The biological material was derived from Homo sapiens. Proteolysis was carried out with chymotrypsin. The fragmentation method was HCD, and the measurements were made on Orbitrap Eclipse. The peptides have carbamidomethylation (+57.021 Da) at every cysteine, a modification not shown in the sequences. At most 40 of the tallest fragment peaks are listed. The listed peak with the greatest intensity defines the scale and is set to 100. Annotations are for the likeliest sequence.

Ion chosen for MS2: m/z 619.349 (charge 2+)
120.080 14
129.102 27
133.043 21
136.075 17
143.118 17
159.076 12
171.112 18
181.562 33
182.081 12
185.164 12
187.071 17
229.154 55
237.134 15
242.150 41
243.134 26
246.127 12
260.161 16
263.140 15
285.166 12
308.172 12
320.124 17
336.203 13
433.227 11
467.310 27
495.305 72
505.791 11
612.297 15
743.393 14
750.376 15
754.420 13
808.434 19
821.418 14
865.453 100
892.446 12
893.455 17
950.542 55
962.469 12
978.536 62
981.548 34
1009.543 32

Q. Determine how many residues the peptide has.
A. Residues: 11.

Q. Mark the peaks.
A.
* 260.16 = y2
* 743.39 = y7
* 285.17 = b2
* 495.31 = b4
* 808.43 = b7
* 865.45 = b8
* 433.23 = b8^2+
* 978.54 = b9
* 242.15 = y2-H2O
* 243.13 = y2-NH3
* 467.31 = a4
* 950.54 = a9
* 612.30 = int(PSEGLQ)

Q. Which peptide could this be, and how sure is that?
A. RQPIPSEGLQL (very high, 99%)

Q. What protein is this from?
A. Double-stranded RNA-specific editase 1 (ADARB1, P78563), residues 307 to 317.